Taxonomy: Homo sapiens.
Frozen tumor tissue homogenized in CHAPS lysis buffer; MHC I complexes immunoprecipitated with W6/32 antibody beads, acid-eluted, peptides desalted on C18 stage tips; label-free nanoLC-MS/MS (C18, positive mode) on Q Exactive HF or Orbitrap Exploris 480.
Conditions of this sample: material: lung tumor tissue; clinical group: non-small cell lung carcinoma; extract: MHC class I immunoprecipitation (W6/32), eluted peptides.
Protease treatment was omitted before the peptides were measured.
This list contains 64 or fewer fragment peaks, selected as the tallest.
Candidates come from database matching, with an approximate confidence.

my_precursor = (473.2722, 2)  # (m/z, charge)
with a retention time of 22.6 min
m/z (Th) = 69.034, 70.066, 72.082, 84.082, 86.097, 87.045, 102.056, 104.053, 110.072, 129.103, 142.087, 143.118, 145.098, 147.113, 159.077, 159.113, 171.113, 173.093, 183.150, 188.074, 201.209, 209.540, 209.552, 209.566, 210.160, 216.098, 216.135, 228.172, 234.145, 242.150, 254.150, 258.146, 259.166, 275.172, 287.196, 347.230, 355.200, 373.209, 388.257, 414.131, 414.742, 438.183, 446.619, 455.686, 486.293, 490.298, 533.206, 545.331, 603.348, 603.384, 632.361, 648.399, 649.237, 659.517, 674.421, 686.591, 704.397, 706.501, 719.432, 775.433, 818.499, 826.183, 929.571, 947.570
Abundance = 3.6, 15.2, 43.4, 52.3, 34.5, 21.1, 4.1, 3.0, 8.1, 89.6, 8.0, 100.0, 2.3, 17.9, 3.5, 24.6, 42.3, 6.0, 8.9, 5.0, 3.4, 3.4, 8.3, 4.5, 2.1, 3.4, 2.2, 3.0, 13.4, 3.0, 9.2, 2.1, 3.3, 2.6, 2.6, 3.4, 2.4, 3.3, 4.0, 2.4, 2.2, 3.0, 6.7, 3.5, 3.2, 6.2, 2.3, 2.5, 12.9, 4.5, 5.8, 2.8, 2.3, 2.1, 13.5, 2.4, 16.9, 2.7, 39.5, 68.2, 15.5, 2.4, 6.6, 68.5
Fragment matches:
147.113  y1 +K
275.172  y2 +Q
388.257  y3 +L
603.348  y5 +SQ
704.397  y6 +T
775.433  y7 +A
171.113  b2 +AV
242.150  b3 +A
129.103  y1-H2O
258.146  y2-NH3
143.118  a2
72.082  imm. V
84.082  imm. K-NH3
86.097  imm. L/I
Proposed sequence: AVATSQLQK
ID confidence: very strong
Modified residues: none; Formula: C40H72N12O14; Theoretical neutral mass: 944.5291 Da; Error: +0.8 ppm; Intensity explained: 56%; Bond coverage: 6 of 8; Protein: E3 ubiquitin-protein ligase SHPRH (SHPRH, Q149N8); Protein positions: 1397-1405; Taxon: Homo sapiens; Precursor neutral mass: 944.530 Da; Residues the ladder does not order: A1-V2, S5-Q6